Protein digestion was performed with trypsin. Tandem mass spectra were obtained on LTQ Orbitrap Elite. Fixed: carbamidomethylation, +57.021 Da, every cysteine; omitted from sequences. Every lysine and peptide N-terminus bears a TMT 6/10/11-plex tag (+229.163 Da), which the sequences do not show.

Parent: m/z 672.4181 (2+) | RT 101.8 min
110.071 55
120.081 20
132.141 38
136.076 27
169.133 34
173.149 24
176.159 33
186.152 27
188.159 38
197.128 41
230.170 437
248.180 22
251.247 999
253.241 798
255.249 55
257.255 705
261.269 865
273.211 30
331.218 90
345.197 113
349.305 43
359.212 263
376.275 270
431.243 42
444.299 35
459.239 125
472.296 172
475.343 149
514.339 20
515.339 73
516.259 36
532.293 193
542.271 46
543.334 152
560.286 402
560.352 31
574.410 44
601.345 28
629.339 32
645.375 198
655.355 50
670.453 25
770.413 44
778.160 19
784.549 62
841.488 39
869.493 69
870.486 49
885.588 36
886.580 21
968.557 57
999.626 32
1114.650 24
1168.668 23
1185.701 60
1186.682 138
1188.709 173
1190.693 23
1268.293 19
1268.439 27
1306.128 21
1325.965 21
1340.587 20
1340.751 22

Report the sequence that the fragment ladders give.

The neutral mass calculated from the precursor m/z 672.4181 and charge 2+ is 1342.822 Da.

y ladder as read from the C-terminus, with water plus a proton (19.018) as the base:
y1 376.275: +357.257 = K(+229.16)
y2 475.343: +99.068 = V
y3 574.410: +99.067 = V
y5 784.549: +210.139 = a gap that fits L/I + P (order open)
y6 885.588: +101.039 = T
Last y ion to whole peptide (MH+): 458.24 = a gap that fits D + N, after taking off the terminal +229.16 (order open)

Starting from a proton (1.007), the b series reads from the N-terminus:
b1 345.197: +344.190 = D with the terminal +229.16
b2 459.239: +114.042 = N
b3 560.286: +101.047 = T
b 869.493: +309.207 = a gap, left open
b 968.557: +99.064 = V
(MH+ - H2O) less the final b ion: 357.26 = K(+229.16)

Sequence with mass gaps: DNT<gap 210.139>VVK.

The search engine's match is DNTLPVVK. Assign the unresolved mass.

LP accounts for the 210.139 gap (calc. 210.137).
Whole peptide: calculated 1342.823 Da, measured 1342.822.

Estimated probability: 99%
Explained peaks: [(230.170, "whole tag"), (345.197, "b1"), (376.275, "y1"), (431.243, "a2"), (459.239, "b2"), (475.343, "y2"), (532.293, "a3"), (542.271, "b3-H2O"), (560.286, "b3"), (574.410, "y3"), (655.355, "b4-H2O"), (784.549, "y5"), (869.493, "b6"), (885.588, "y6"), (968.557, "b7")]